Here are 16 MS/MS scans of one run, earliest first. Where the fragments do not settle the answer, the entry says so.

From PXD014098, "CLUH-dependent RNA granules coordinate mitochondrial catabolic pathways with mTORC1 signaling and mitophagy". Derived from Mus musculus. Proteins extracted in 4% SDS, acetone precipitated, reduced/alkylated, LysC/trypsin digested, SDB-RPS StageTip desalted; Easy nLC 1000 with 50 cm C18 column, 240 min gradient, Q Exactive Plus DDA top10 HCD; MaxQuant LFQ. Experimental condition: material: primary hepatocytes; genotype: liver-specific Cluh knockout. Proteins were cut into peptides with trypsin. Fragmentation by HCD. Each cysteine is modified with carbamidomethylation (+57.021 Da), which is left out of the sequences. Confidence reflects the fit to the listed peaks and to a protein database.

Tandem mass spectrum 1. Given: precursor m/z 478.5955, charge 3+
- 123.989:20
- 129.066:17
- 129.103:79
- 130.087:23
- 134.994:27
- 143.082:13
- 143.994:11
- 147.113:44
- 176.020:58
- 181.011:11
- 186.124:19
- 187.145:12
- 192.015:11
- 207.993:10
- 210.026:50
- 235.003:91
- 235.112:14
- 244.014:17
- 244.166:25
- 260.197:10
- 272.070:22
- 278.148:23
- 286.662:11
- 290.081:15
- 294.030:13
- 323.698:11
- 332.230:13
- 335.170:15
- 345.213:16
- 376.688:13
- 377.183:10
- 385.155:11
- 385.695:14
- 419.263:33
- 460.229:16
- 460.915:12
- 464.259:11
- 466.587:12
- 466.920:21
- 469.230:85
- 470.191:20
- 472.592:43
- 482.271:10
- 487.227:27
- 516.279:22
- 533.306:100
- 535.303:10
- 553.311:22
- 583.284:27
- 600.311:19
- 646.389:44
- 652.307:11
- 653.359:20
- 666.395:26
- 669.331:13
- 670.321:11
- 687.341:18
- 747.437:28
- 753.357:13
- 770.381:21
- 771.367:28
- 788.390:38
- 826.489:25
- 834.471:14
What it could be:
1. QSRDISTLNSGKK (0.99)
Monoisotopic mass: 1432.7634 Da | Organism: Mus musculus | Neutral mass: 1432.765 Da
Fragment matches: 147.11 y_1, 332.23 y_3, 419.26 y_4, 533.31 y_5, 646.39 y_6, 323.70 y_6 2+, 747.44 y_7, 834.47 y_8, 653.36 y_12 2+, 487.23 b_4, 600.31 b_5, 687.34 b_6, 788.39 b_7, 129.10 y_1-H2O, 130.09 y_1-NH3, 516.28 y_5-NH3, 235.11 b_4-H2O 2+, 583.28 b_5-NH3, 669.33 b_6-H2O, 670.32 b_6-NH3, 335.17 b_6-H2O 2+, 770.38 b_7-H2O, 771.37 b_7-NH3, 385.70 b_7-H2O 2+, 472.59 p-H2O 3+, 186.12 internal GK

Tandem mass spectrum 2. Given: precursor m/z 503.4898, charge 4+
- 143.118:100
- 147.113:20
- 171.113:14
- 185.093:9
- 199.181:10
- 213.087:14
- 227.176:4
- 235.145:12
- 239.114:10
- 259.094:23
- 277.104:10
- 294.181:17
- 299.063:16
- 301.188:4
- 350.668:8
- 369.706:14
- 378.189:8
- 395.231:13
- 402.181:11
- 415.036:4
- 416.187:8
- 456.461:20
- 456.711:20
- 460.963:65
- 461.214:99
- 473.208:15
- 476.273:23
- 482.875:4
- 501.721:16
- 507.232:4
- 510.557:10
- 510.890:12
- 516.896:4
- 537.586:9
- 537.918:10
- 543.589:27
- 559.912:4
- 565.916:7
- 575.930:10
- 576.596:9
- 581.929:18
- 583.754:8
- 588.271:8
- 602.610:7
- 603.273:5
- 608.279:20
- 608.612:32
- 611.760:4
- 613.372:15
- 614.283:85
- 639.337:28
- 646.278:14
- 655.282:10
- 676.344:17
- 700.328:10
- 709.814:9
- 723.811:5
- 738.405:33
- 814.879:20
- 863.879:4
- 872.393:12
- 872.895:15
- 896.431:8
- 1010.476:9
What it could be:
1. GIPDGHRHMNGYGSHTFK (0.99)
Monoisotopic mass: 2009.9279 Da | Neutral mass: 2009.930 Da
Fragment matches: 147.11 y_1, 294.18 y_2, 395.23 y_3, 676.34 y_6, 896.43 y_8, 1010.48 y_9, 814.88 y_14 2+, 543.59 y_14 3+, 872.39 y_15 2+, 581.93 y_15 3+, 614.28 y_16 3+, 460.96 y_16 4+, 171.11 b_2, 863.88 y_15-NH3 2+, 143.12 a_2, 700.33 internal PDGHRH, 461.21 y_16 4+ 13C, 872.90 y_15 2+ 13C

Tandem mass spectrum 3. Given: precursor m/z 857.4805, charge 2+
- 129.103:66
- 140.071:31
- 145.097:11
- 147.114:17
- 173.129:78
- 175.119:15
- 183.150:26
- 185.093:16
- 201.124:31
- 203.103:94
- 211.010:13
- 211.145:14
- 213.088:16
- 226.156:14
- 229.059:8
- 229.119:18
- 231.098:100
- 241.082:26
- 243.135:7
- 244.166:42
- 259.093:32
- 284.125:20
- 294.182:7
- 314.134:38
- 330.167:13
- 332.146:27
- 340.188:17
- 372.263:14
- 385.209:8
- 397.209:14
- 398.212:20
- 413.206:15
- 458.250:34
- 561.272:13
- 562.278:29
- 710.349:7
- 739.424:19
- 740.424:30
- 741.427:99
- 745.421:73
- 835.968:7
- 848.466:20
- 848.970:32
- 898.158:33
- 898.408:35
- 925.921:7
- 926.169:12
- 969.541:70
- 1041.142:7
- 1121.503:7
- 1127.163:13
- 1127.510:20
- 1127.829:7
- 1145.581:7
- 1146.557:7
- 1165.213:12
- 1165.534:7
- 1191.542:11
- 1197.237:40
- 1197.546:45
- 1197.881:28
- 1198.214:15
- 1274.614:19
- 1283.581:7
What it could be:
1. VKVEREIDGGLETLR (0.60)
Neutral mass: 1712.946 Da
Fragment matches: 175.12 y_1, 745.42 y_7, 741.43 b_6, 969.54 b_8, 211.15 b_2-NH3, 848.47 p-H2O 2+, 848.97 p-NH3 2+

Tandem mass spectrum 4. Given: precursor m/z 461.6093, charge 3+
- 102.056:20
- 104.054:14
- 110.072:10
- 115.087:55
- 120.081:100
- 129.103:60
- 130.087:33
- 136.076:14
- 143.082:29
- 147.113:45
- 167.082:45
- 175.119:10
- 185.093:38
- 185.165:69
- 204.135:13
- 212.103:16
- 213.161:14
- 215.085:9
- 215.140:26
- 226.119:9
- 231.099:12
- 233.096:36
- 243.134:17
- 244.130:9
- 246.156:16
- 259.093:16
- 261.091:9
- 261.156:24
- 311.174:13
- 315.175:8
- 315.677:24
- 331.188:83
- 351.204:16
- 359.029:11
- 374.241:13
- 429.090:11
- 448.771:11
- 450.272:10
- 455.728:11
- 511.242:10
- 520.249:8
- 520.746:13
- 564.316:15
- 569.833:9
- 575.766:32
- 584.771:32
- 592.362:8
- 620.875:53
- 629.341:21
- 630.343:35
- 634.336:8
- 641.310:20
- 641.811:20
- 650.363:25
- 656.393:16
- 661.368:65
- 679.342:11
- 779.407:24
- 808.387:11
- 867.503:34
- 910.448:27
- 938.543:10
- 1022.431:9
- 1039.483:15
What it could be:
1. AAGAARIIAVDINK (0.90)
Monoisotopic mass: 1381.8041 Da | Organism: Mus musculus | Neutral mass: 1381.806 Da
Fragment matches: 147.11 y_1, 261.16 y_2, 374.24 y_3, 592.36 y_11 2+, 620.88 y_12 2+, 656.39 y_13 2+, 143.08 b_2, 129.10 y_1-H2O, 130.09 y_1-NH3, 244.13 y_2-NH3, 115.09 a_2

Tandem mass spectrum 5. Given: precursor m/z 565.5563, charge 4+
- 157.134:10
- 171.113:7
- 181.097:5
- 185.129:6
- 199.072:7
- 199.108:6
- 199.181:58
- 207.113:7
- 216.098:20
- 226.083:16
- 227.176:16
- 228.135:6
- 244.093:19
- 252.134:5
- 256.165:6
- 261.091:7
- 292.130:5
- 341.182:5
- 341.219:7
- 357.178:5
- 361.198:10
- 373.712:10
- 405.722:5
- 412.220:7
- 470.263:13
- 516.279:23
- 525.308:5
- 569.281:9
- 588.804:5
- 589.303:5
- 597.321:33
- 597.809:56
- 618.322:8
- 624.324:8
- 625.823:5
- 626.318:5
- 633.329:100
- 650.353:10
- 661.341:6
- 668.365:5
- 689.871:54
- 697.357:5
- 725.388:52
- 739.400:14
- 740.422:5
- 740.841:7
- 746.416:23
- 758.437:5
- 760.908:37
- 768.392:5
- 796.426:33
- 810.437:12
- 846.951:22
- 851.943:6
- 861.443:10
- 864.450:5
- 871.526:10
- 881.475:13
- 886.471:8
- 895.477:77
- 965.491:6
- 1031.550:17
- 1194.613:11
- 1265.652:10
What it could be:
1. IINEPTAAAIAYGLDKREGEK (0.99)
Monoisotopic mass: 2258.1907 Da | Organism: Mus musculus | Neutral mass: 2258.196 Da
Fragment matches: 618.32 y_5, 746.42 y_6, 373.71 y_6 2+, 861.44 y_7, 1031.55 y_9, 516.28 y_9 2+, 1194.61 y_10, 597.81 y_10 2+, 1265.65 y_11, 633.33 y_11 2+, 689.87 y_12 2+, 725.39 y_13 2+, 760.91 y_14 2+, 796.43 y_15 2+, 846.95 y_16 2+, 895.48 y_17 2+, 597.32 y_17 3+, 227.18 b_2, 341.22 b_3, 470.26 b_4, 668.37 b_6, 739.40 b_7, 810.44 b_8, 881.48 b_9, 588.80 y_10-H2O 2+, 624.32 y_11-H2O 2+, 886.47 y_17-H2O 2+, 650.35 b_6-H2O, 864.45 b_9-NH3, 199.18 a_2, 157.13 internal AI-CO, 171.11 internal GL, 181.10 internal PT-H2O, 185.13 internal AI, 199.11 internal PT, 216.10 internal NE-CO, 226.08 internal NE-H2O, 228.14 internal IN, 244.09 internal NE, 256.17 internal AAI, 292.13 internal AYG, 341.18 internal PTAA, 357.18 internal INE, 412.22 internal PTAAA, 525.31 internal PTAAAI, 589.30 y_10-H2O 2+ 13C

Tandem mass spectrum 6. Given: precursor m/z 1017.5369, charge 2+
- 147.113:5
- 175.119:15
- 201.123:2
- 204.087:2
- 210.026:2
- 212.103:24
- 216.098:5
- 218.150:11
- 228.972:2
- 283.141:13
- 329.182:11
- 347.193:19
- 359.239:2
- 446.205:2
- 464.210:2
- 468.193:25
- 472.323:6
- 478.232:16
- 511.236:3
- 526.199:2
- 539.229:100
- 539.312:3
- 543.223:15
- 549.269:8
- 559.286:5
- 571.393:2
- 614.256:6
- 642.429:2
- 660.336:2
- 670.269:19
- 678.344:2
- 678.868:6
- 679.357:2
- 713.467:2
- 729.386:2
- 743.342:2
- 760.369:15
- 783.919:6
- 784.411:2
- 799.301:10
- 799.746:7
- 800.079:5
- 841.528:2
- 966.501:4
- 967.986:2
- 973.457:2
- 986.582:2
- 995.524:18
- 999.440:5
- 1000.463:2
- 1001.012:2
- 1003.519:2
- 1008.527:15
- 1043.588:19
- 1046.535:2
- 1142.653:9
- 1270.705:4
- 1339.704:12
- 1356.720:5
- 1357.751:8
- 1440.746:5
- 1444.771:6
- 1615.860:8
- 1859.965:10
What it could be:
1. SQFTITPGSEQIRATIER (0.90)
Monoisotopic mass: 2033.0542 Da | Organism: Mus musculus | Neutral mass: 2033.059 Da
Fragment matches: 175.12 y_1, 986.58 y_8, 1356.72 y_12, 678.87 y_12 2+, 729.39 y_13 2+, 216.10 b_2, 464.21 b_4, 678.34 b_6, 1859.97 b_17, 1339.70 y_12-NH3, 1440.75 y_13-NH3, 446.21 b_4-H2O, 559.29 b_5-H2O, 660.34 b_6-H2O, 1008.53 p-H2O 2+

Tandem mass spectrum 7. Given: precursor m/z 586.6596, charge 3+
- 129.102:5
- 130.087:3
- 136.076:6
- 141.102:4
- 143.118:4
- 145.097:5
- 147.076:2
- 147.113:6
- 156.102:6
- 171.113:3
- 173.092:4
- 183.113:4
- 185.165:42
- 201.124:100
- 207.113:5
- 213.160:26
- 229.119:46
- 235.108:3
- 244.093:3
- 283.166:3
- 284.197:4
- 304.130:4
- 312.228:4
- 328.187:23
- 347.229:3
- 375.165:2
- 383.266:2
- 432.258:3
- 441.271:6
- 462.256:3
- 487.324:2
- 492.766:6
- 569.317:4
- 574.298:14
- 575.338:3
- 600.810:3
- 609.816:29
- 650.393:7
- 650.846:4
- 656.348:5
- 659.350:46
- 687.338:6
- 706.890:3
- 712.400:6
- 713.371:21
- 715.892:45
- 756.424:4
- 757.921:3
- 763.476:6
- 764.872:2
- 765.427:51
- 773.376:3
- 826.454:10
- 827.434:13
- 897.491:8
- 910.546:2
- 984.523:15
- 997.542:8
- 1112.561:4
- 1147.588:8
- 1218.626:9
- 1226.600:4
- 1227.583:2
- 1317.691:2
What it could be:
1. DIVLVAYSALGSHREK (0.99)
Monoisotopic mass: 1756.9472 Da | Organism: Mus musculus | Neutral mass: 1756.957 Da
Fragment matches: 147.11 y_1, 432.26 y_3, 569.32 y_4, 656.35 y_5, 713.37 y_6, 826.45 y_7, 897.49 y_8, 984.52 y_9, 492.77 y_9 2+, 1147.59 y_10, 574.30 y_10 2+, 1218.63 y_11, 609.82 y_11 2+, 1317.69 y_12, 659.35 y_12 2+, 715.89 y_13 2+, 765.43 y_14 2+, 229.12 b_2, 328.19 b_3, 441.27 b_4, 129.10 y_1-H2O, 130.09 y_1-NH3, 600.81 y_11-H2O 2+, 706.89 y_13-H2O 2+, 756.42 b_7-H2O, 201.12 a_2, 143.12 internal VA-CO, 171.11 internal VA, 185.17 internal IV-CO, 207.11 internal AY-CO, 213.16 internal IV, 235.11 internal AY, 284.20 internal LVA, 312.23 internal VLV, 383.27 internal VLVA, 136.08 imm. Y

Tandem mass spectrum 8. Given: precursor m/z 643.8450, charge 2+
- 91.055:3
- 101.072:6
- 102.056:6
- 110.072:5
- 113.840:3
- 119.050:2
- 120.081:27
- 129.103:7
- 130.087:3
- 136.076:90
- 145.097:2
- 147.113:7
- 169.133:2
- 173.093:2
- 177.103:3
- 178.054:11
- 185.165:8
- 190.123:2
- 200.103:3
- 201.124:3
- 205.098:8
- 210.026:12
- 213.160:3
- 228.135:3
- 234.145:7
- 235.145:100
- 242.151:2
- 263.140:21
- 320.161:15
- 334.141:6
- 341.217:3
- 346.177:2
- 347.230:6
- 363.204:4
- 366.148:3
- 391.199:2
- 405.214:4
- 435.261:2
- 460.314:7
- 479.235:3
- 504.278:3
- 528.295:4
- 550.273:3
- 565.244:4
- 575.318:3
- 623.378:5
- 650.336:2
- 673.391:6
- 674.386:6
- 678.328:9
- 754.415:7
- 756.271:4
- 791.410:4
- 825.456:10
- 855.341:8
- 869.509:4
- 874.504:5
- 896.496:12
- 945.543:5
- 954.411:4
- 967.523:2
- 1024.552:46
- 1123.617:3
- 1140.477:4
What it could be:
1. YVGAAAMYLISK (0.99)
Monoisotopic mass: 1285.6740 Da | Organism: Mus musculus | Neutral mass: 1285.675 Da
Fragment matches: 147.11 y_1, 234.15 y_2, 347.23 y_3, 460.31 y_4, 623.38 y_5, 754.42 y_6, 825.46 y_7, 896.50 y_8, 967.52 y_9, 1024.55 y_10, 1123.62 y_11, 263.14 b_2, 320.16 b_3, 391.20 b_4, 129.10 y_1-H2O, 130.09 y_1-NH3, 235.15 a_2, 363.20 a_4, 200.10 internal GAA, 201.12 internal IS, 228.14 internal VGA, 366.15 internal AMY, 479.24 internal AMYL, 136.08 imm. Y

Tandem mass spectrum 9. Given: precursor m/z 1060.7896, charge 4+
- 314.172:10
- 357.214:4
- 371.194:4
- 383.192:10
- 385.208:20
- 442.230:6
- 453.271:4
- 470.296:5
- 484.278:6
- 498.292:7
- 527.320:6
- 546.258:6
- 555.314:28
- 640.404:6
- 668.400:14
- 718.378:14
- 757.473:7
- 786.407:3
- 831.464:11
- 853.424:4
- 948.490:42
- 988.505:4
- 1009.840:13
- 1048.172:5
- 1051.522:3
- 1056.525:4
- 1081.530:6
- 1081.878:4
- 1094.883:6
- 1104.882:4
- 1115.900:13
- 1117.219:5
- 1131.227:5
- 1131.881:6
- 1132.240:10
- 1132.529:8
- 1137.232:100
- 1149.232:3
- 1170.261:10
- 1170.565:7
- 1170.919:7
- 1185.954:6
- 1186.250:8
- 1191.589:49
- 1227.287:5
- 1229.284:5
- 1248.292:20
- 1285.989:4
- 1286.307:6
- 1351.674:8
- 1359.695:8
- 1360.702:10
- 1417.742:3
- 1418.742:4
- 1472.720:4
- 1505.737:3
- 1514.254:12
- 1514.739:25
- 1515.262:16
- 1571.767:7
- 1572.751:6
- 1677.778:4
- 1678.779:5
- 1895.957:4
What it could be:
1. AIAELGIYPAVDPLDSTSRIM(ox)DPNIVGNEHYDVARGVQK (0.90)
Monoisotopic mass: 4239.1270 Da | Organism: Mus musculus | Neutral mass: 4239.129 Da
Fragment matches: 757.47 y_7, 1472.72 y_13, 786.41 y_14 2+, 1895.96 y_17, 948.49 y_17 2+, 1351.67 y_24 2+, 1514.25 y_27 2+, 1009.84 y_27 3+, 1048.17 y_28 3+, 1104.88 y_30 3+, 1137.23 y_31 3+, 1191.59 y_32 3+, 1229.28 y_33 3+, 1248.29 y_34 3+, 1285.99 y_35 3+, 385.21 b_4, 498.29 b_5, 555.31 b_6, 668.40 b_7, 831.46 b_8, 357.21 y_3-NH3, 1505.74 y_27-NH3 2+, 470.30 a_5, 527.32 a_6, 640.40 a_7, 1056.53 p-NH3 4+, 314.17 internal IAE, 371.19 internal AELG, 383.19 internal PAVD

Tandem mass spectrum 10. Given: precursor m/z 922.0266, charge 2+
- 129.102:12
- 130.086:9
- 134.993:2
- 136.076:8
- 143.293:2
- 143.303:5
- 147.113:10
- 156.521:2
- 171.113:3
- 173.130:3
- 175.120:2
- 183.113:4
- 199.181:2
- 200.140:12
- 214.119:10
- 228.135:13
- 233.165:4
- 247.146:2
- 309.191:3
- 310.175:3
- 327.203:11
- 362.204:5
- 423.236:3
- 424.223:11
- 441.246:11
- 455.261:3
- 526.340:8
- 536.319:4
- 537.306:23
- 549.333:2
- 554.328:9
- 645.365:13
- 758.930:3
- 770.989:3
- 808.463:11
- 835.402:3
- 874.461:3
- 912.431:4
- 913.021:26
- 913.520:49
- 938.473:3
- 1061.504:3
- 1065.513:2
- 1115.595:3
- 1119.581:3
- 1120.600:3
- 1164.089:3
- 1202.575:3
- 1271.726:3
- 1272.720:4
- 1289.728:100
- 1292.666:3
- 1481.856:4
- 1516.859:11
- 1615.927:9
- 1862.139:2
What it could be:
1. QVVNIPSFIVRLDSQK (0.90)
Monoisotopic mass: 1842.0363 Da | Organism: Mus musculus | Neutral mass: 1842.039 Da
Fragment matches: 147.11 y_1, 362.20 y_3, 1289.73 y_11, 645.37 y_11 2+, 1516.86 y_13, 758.93 y_13 2+, 1615.93 y_14, 808.46 y_14 2+, 228.14 b_2, 327.20 b_3, 441.25 b_4, 554.33 b_5, 1481.86 b_13, 129.10 y_1-H2O, 130.09 y_1-NH3, 309.19 b_3-H2O, 310.18 b_3-NH3, 423.24 b_4-H2O, 424.22 b_4-NH3, 536.32 b_5-H2O, 537.31 b_5-NH3, 200.14 a_2, 526.34 a_5, 913.02 p-H2O 2+, 913.52 p-NH3 2+, 214.12 internal VN

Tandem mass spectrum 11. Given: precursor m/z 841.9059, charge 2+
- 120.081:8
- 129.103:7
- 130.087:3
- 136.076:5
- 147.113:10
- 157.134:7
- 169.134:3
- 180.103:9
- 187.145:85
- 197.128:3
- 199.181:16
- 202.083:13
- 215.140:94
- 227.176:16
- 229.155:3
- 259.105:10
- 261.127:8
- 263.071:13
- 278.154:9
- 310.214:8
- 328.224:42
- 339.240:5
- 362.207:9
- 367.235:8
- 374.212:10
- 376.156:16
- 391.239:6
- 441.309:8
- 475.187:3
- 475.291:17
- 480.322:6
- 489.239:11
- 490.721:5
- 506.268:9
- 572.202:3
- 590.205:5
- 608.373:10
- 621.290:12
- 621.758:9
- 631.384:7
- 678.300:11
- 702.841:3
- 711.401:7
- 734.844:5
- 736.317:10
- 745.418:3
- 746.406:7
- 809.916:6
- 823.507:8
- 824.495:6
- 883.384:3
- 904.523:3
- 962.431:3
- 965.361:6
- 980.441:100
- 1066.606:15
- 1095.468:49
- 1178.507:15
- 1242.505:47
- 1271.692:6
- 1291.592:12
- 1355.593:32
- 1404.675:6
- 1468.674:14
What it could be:
1. TIILM(ox)DPFDDDLMK (0.99)
Monoisotopic mass: 1681.7943 Da | Organism: Mus musculus | Neutral mass: 1681.797 Da
Fragment matches: 147.11 y_1, 278.15 y_2, 391.24 y_3, 506.27 y_4, 621.29 y_5, 736.32 y_6, 883.38 y_7, 980.44 y_8, 490.72 y_8 2+, 1095.47 y_9, 1242.51 y_10, 621.76 y_10 2+, 1355.59 y_11, 678.30 y_11 2+, 1468.67 y_12, 734.84 y_12 2+, 215.14 b_2, 328.22 b_3, 441.31 b_4, 129.10 y_1-H2O, 130.09 y_1-NH3, 261.13 y_2-NH3, 374.21 y_3-NH3, 489.24 y_4-NH3, 962.43 y_8-H2O, 1178.51 y_10-CH4SO, 1291.59 y_11-CH4SO, 1404.68 y_12-CH4SO, 702.84 y_12-CH4SO 2+, 197.13 b_2-H2O, 310.21 b_3-H2O, 187.15 a_2, 199.18 internal II-CO, 227.18 internal II, 263.07 internal M(ox)D, 376.16 internal LM(ox)D, 475.19 internal DPFD, 120.08 imm. F

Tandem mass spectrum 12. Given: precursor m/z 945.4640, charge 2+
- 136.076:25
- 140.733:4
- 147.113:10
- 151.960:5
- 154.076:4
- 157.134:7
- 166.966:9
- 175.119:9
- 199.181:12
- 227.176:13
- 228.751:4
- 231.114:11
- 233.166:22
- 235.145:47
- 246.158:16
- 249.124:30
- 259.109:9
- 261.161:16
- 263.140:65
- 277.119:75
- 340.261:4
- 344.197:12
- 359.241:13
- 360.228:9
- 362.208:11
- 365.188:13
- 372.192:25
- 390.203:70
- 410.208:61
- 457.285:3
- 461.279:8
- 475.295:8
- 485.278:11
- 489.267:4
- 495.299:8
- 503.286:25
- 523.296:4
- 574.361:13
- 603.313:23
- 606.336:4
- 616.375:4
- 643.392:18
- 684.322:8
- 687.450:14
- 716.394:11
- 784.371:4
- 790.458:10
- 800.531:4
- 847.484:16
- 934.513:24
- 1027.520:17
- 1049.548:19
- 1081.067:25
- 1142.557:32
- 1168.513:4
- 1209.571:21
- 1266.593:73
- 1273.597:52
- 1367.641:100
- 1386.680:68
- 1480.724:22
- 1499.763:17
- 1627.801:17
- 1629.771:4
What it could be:
1. YVFITGCDSGFGNLLAR (0.99)
Monoisotopic mass: 1888.9142 Da | Neutral mass: 1888.913 Da
Fragment matches: 175.12 y_1, 246.16 y_2, 359.24 y_3, 643.39 y_6, 790.46 y_7, 847.48 y_8, 934.51 y_9, 1049.55 y_10, 1209.57 y_11, 1266.59 y_12, 1367.64 y_13, 684.32 y_13 2+, 1480.72 y_14, 1627.80 y_15, 263.14 b_2, 410.21 b_3, 523.30 b_4, 606.34 b_5-H2O, 235.15 a_2, 495.30 a_4, 199.18 internal LL-CO, 227.18 internal LL, 233.17 internal FI-CO, 261.16 internal FI, 344.20 internal FIT-H2O, 360.23 internal VFI, 362.21 internal FIT, 461.28 internal VFIT, 136.08 imm. Y

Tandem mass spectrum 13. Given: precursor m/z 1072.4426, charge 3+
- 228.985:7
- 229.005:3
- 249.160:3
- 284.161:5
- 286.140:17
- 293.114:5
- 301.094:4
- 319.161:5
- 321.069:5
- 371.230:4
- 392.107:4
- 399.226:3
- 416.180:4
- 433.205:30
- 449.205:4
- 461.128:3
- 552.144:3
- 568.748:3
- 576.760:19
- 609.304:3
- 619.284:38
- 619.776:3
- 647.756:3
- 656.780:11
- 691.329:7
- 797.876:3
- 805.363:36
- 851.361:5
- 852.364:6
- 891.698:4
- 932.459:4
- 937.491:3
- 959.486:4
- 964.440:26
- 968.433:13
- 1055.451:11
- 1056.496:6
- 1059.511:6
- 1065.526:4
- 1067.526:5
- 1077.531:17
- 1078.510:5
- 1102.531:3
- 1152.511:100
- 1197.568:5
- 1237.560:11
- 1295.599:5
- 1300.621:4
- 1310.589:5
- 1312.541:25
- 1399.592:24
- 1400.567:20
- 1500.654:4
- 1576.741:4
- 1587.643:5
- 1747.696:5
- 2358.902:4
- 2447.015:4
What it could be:
1. LDGLYECILCACCSTSCPSYWWNGDK (0.99)
Monoisotopic mass: 3214.2963 Da | Organism: Mus musculus | Neutral mass: 3214.306 Da
Fragment matches: 319.16 y_3, 433.21 y_4, 619.28 y_5, 805.36 y_6, 968.43 y_7, 1055.45 y_8, 1152.51 y_9, 576.76 y_9 2+, 1312.54 y_10, 656.78 y_10 2+, 1587.64 y_13, 1747.70 y_14, 286.14 b_3, 399.23 b_4, 691.33 b_6, 851.36 b_7, 964.44 b_8, 1077.53 b_9, 1237.56 b_10, 416.18 y_4-NH3, 1059.51 b_9-H2O, 371.23 a_4, 293.11 internal YE, 321.07 internal CC, 392.11 internal CAC, 449.21 internal DGLY

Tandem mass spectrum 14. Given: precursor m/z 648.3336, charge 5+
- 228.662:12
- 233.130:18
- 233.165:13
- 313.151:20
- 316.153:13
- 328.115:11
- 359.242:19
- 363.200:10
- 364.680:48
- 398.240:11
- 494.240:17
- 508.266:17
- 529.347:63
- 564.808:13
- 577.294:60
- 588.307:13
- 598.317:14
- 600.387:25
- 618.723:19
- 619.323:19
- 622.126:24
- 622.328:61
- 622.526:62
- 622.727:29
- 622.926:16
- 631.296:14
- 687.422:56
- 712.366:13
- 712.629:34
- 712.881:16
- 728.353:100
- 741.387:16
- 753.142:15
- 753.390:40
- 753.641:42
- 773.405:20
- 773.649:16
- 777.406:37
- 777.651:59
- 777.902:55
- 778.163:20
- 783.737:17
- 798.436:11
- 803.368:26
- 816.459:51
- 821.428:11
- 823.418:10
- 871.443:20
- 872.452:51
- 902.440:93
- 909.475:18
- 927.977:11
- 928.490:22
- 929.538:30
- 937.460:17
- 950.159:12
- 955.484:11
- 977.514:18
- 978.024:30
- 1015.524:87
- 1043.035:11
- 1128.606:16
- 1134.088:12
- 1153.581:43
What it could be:
1. MPYTNAVIHEVQRFADIVPTNLPHMTSR (0.90)
Monoisotopic mass: 3236.6223 Da | Organism: Mus musculus | Neutral mass: 3236.632 Da
Fragment matches: 363.20 y_3, 494.24 y_4, 631.30 y_5, 316.15 y_5 2+, 728.35 y_6, 364.68 y_6 2+, 955.48 y_8, 1153.58 y_10, 577.29 y_10 2+, 622.13 y_27 5+, 1043.04 b_18 2+, 313.15 internal PTN, 398.24 internal NAVI, 622.33 y_27 5+ 13C, 622.53 y_27 5+ 13C2, 622.73 y_27 5+ 13C3

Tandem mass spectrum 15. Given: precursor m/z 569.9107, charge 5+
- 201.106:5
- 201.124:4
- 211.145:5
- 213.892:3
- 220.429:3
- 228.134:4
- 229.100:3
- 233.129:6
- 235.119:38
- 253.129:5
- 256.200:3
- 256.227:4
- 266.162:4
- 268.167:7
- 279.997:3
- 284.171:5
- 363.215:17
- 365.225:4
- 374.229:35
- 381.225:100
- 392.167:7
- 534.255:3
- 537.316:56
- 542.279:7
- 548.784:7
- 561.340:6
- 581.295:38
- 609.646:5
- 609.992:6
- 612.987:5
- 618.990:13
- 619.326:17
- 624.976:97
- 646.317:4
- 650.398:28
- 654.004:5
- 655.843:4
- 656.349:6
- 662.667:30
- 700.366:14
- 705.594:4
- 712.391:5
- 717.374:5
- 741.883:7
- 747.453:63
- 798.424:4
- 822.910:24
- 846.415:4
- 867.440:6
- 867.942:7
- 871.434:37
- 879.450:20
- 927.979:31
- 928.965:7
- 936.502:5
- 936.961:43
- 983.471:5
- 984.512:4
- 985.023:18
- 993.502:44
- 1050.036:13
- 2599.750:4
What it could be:
1. MPYTNAVIHEVQRFADILPLGVPHK (0.90)
Monoisotopic mass: 2844.5109 Da | Organism: Mus musculus | Neutral mass: 2844.517 Da
Fragment matches: 284.17 y_2, 381.23 y_3, 537.32 y_5, 650.40 y_6, 747.45 y_7, 374.23 y_7 2+, 229.10 b_2, 392.17 b_3, 879.45 b_15 2+, 936.96 b_16 2+, 624.98 b_16 3+, 993.50 b_17 2+, 662.67 b_17 3+, 1050.04 b_18 2+, 700.37 b_18 3+, 266.16 y_2-H2O, 363.22 y_3-H2O, 984.51 b_17-H2O 2+, 201.11 a_2, 211.15 internal LP, 228.13 internal VQ, 235.12 internal PH, 268.17 internal PLG, 646.32 internal PYTNAV

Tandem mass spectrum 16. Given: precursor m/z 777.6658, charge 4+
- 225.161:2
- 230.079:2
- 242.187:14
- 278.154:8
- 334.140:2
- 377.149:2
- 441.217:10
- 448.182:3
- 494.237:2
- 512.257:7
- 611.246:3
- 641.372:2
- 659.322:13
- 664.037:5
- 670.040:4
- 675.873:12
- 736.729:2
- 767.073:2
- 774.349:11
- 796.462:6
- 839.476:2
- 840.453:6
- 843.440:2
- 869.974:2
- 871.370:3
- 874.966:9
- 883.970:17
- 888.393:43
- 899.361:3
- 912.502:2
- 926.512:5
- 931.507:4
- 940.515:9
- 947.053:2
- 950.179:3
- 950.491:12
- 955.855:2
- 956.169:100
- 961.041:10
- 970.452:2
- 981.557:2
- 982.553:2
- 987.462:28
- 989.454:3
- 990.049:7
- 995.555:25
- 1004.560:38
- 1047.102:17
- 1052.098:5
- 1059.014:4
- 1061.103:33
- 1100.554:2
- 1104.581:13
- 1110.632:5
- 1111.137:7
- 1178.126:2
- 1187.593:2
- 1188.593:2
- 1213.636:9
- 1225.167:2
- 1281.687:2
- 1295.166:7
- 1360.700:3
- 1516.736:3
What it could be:
1. LKPLEVELRRLEDLSESIVNDFAYMK (0.90)
Monoisotopic mass: 3106.6373 Da | Organism: Mus musculus | Neutral mass: 3106.634 Da
Fragment matches: 278.15 y_2, 441.22 y_3, 512.26 y_4, 659.32 y_5, 774.35 y_6, 888.39 y_7, 987.46 y_8, 494.24 y_8 2+, 1100.55 y_9, 1187.59 y_10, 1516.74 y_13, 767.07 y_19 3+, 956.17 y_24 3+, 242.19 b_2, 796.46 b_13 2+, 961.04 b_16 2+, 1004.56 b_17 2+, 670.04 b_17 3+, 1061.10 b_18 2+, 1110.63 b_19 2+, 1225.17 b_21 2+, 871.37 y_7-NH3, 225.16 b_2-NH3, 995.56 b_17-H2O 2+, 1052.10 b_18-H2O 2+, 230.08 internal ND, 334.14 internal DFA, 448.18 internal NDFA, 1111.14 b_19 2+ 13C, 1188.59 y_10 13C